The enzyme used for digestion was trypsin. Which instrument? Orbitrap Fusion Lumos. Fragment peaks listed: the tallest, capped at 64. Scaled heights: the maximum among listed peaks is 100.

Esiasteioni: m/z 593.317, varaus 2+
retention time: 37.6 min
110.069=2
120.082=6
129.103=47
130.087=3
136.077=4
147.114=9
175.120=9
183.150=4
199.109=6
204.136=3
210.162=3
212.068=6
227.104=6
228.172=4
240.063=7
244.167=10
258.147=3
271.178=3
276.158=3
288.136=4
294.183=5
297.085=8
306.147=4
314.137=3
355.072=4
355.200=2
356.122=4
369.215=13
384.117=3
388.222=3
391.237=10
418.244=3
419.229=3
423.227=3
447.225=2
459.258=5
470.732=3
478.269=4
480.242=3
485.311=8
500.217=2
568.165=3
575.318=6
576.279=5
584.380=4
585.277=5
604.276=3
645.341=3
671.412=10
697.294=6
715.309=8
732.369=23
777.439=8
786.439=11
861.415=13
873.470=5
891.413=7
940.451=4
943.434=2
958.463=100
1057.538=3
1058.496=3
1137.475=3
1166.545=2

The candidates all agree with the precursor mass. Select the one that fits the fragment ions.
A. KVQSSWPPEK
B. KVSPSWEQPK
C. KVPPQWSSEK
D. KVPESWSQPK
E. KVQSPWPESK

It is D, KVPESWSQPK.

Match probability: 0.99
Fragment assignments: y1-H2O+ (129.103); y1-NH3+ (130.087); y1+ (147.114); b2-H2O+ (210.162); b2+ (228.172); y2+ (244.167); internal-PES (314.137); y3-NH3+ (355.200); y4+ (459.258); y8-H2O++ (470.732); internal-PESW (500.217); y5+ (645.341); internal-PESWSQ (715.309); y6+ (732.369); y7+ (861.415); y8-H2O+ (940.451); y8+ (958.463); y9+ (1057.538)